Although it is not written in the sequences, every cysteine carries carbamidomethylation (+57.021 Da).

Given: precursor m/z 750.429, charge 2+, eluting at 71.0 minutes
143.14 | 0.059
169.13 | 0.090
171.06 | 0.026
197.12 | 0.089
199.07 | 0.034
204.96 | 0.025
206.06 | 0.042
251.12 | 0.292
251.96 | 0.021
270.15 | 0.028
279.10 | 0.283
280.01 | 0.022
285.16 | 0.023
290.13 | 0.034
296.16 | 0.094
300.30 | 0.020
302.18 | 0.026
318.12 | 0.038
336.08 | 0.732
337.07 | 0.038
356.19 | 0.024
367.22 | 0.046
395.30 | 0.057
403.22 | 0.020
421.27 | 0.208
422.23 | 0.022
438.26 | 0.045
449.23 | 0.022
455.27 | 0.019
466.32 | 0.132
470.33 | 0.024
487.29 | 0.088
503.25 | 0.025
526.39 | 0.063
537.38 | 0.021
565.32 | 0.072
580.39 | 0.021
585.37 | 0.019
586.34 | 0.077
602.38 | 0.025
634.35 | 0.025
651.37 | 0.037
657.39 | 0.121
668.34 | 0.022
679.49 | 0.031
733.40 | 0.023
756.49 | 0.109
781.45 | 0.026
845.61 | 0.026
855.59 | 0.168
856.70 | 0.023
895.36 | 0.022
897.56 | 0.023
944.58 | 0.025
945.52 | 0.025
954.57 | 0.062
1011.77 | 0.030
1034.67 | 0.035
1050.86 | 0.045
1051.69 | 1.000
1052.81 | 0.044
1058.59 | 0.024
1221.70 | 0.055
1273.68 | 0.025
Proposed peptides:
1) MFGIPVVVAVNAFK[Label:13C(6)15N(2)] [99%]
Elemental formula: C66[13C]6H114N14[15N]2O16S | Theoretical neutral mass: 1498.8461 Da | Bonds covered: 10 of 13 | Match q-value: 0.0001 | Species: Homo sapiens | Residues the ladder does not order: M1-F2, N11-A12, F13-K14
Marked peaks:
143.14 | 0.059 = unassigned
169.13 | 0.090 = unassigned
171.06 | 0.026 = unassigned
197.12 | 0.089 = unassigned
199.07 | 0.034 = unassigned
204.96 | 0.025 = unassigned
206.06 | 0.042 = unassigned
251.12 | 0.292 = a2
251.96 | 0.021 = unassigned
270.15 | 0.028 = unassigned
279.10 | 0.283 = b2
280.01 | 0.022 = unassigned
285.16 | 0.023 = y2-NH3
290.13 | 0.034 = unassigned
296.16 | 0.094 = unassigned
300.30 | 0.020 = unassigned
302.18 | 0.026 = y2
318.12 | 0.038 = b3-H2O
336.08 | 0.732 = b3
337.07 | 0.038 = unassigned
356.19 | 0.024 = y3-NH3
367.22 | 0.046 = unassigned
395.30 | 0.057 = unassigned
403.22 | 0.020 = unassigned
421.27 | 0.208 = a4
422.23 | 0.022 = unassigned
438.26 | 0.045 = unassigned
449.23 | 0.022 = b4
455.27 | 0.019 = unassigned
466.32 | 0.132 = unassigned
470.33 | 0.024 = y4-NH3
487.29 | 0.088 = y4
503.25 | 0.025 = unassigned
526.39 | 0.063 = y10++
537.38 | 0.021 = unassigned
565.32 | 0.072 = unassigned
580.39 | 0.021 = unassigned
585.37 | 0.019 = unassigned
586.34 | 0.077 = y5
602.38 | 0.025 = unassigned
634.35 | 0.025 = unassigned
651.37 | 0.037 = unassigned
657.39 | 0.121 = y6
668.34 | 0.022 = unassigned
679.49 | 0.031 = unassigned
733.40 | 0.023 = unassigned
756.49 | 0.109 = y7
781.45 | 0.026 = unassigned
845.61 | 0.026 = unassigned
855.59 | 0.168 = y8
856.70 | 0.023 = y8 iso1
895.36 | 0.022 = unassigned
897.56 | 0.023 = unassigned
944.58 | 0.025 = unassigned
945.52 | 0.025 = unassigned
954.57 | 0.062 = y9
1011.77 | 0.030 = unassigned
1034.67 | 0.035 = y10-NH3
1050.86 | 0.045 = unassigned
1051.69 | 1.000 = y10
1052.81 | 0.044 = y10 iso1
1058.59 | 0.024 = unassigned
1221.70 | 0.055 = y12
1273.68 | 0.025 = unassigned

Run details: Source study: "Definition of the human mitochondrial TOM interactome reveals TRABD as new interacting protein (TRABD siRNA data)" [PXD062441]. The sample was sourced from Homo sapiens. Sample details: strain: HEK293 Flp-In T-REx; material: whole cell lysate; medium: SILAC DMEM high glucose with 10% dialyzed FBS; time: 72 h after siRNA transfection; silac mix: TRABD siRNA versus non-targeting siRNA. Digest: trypsin. These are HCD spectra acquired on Orbitrap Ascend. The fragment scans are low resolution (about ±0.5 m/z).